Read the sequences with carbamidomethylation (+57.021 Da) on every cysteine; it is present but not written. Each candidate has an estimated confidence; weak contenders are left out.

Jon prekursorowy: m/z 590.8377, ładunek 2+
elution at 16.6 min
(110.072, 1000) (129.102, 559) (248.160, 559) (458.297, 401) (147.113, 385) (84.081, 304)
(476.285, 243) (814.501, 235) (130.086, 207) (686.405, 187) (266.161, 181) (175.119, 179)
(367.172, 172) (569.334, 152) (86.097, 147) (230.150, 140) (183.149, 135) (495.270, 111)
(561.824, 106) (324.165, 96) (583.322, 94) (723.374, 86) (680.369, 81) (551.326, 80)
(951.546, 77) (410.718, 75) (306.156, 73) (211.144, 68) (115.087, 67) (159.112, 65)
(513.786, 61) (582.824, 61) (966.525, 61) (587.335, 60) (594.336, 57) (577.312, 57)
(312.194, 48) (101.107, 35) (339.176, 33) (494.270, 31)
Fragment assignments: 147.113: y1+ +K; 248.160: y2+ +T; 458.297: y4+ +PI; 587.335: y5+ +E; 686.405: y6+ +V; 814.501: y7+ +K; 476.285: y8++ +H; 367.172: b3+ +[Carbamyl]-SVH; 495.270: b4+ +K; 594.336: b5+ +V; 723.374: b6+ +E; 410.718: b7++ +P; 129.102: y1-H2O+; 130.086: y1-NH3+; 230.150: y2-H2O+; 569.334: y5-H2O+; 577.312: b5-NH3+; 339.176: a3+; 183.149: internal PI-CO; 211.144: internal PI; 266.161: internal HK; 312.194: internal PIT; 494.270: internal HKVE; 84.081: imm K-NH3; 86.097: imm L/I; 101.107: imm K; 110.072: imm H
Candidate: [Carbamyl]-SVHKVEPITK
ID confidence: 99%
Next best: none found
Chemical formula: C52H89N15O16
Calculated mass: 1179.6612 Da
Intensity explained: 84%
Bond coverage: 8 of 9
From protein: Proteasome subunit alpha type-2 (PSMA2, P25787)
Organism: Homo sapiens
Order not shown by the fragments: S1-V2

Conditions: The sample analysed here came from Homo sapiens. Recorded for this sample: material: lung tissue; clinical group: adjacent non-tumor lung; method: label-free LC-MS/MS, Q Exactive, basic reversed-phase fractionation; fraction: bRPLC fraction 04. Proteolytic enzyme: trypsin. The fragmentation method was HCD.